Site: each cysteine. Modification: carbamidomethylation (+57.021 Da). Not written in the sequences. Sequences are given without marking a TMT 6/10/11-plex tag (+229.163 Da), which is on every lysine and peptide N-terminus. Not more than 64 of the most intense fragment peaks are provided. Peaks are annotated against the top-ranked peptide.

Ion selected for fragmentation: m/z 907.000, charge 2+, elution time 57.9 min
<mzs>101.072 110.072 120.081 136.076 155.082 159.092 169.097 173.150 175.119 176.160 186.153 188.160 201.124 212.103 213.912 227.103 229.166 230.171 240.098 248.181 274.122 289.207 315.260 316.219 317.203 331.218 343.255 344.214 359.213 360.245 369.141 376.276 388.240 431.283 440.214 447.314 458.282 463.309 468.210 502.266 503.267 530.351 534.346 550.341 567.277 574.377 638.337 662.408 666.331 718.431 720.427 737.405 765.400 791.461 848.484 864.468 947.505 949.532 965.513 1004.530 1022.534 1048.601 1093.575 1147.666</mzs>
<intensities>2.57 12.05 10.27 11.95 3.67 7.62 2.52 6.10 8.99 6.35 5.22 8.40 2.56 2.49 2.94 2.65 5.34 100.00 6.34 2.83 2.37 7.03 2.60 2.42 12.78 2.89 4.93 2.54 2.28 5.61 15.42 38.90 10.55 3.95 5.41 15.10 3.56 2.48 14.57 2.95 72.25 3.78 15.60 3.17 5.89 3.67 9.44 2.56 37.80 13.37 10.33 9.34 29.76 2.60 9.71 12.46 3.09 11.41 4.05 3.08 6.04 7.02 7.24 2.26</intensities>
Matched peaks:
mz,ion
376.276,y1
447.314,y2
534.346,y3
720.427,y4
791.461,y5
848.484,y6
949.532,y7
1048.601,y8
1147.666,y9
317.203,b1
388.240,b2
503.267,b3
666.331,b4
765.400,b5
864.468,b6
965.513,b7
1022.534,b8
1093.575,b9
947.505,b7-H2O
1004.530,b8-H2O
289.207,a1
360.245,a2
638.337,a4
737.405,a5
201.124,int VT
136.076,imm(Y)
159.092,imm(W)
230.171,intact tag
Suggested sequence: SADYVVTGAWSAK 0.99
Matched intensity: 71%; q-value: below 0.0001; Source protein: Phosphoserine aminotransferase (Psat1, Q99K85); Residues: 98-110; Precursor neutral mass: 1811.985 Da; Order taken from the database: none

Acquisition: Biological source: Mus musculus. The sample: material: skeletal muscle. The protein sample was treated with trypsin for digestion. Spectra from Q Exactive HF.